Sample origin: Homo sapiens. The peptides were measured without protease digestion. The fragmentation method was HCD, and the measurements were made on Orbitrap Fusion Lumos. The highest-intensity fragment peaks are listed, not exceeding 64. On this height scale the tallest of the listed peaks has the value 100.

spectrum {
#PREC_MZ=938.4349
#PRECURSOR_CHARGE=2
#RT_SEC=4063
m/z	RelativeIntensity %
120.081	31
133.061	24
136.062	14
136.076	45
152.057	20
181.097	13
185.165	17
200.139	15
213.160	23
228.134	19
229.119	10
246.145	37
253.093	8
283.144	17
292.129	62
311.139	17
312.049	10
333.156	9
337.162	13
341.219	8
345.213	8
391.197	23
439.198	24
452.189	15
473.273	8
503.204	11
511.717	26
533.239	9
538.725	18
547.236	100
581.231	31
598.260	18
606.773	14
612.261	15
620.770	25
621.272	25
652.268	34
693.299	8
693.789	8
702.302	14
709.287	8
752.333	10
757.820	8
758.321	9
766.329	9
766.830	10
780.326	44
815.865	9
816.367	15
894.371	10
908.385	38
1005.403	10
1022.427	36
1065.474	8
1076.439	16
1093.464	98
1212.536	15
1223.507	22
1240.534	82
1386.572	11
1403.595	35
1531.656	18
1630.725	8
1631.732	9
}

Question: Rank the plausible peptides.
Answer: AQHDEAQQNAFYQVLN
Confidence: 99%

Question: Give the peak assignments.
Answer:
120.081: Imm-F
133.061: y1
136.076: Imm-Y
185.165: internal-VL-CO
213.160: internal-VL
228.134: y2-H2O
229.119: y2-NH3
246.145: y2
253.093: internal-HD
283.144: internal-FY-CO
292.129: internal-YQ
311.139: internal-FY
333.156: internal-NAF
337.162: b3
341.219: internal-QVL
345.213: y3
391.197: internal-YQV
439.198: internal-FYQ
452.189: b4
473.273: y4
503.204: b9-NH3++
511.717: b9++
538.725: b10-NH3++
547.236: b10++
581.231: b5
612.261: b11-NH3++
620.770: b11++
621.272: b11++ iso1
652.268: b6
693.299: b12-H2O++
693.789: b12-NH3++
702.302: b12++
752.333: a7
757.820: b13-NH3++
758.321: b13-NH3++ iso1
766.329: b13++
766.830: b13++ iso1
780.326: b7
815.865: b14++
816.367: b14++ iso1
908.385: b8
1005.403: b9-NH3
1022.427: b9
1065.474: a10
1076.439: b10-NH3
1093.464: b10
1212.536: a11
1223.507: b11-NH3
1240.534: b11
1386.572: b12-NH3
1403.595: b12
1531.656: b13
1630.725: b14
1631.732: b14 iso1

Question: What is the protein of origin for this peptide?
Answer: Immunoglobulin G-binding protein A (spa, P38507, Staphylococcus aureus), residues 37 to 52.

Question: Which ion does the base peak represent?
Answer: It is b10++ at m/z 547.236: the first 10 residues (AQHDEAQQNA), charge 2+.

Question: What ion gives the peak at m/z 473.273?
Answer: m/z 473.273, ion y4, the last 4 residues (QVLN), charge 1+.

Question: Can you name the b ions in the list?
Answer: b3, b4, b5, b6, b7, b8, b9, b10, b11, b12, b13 and b14.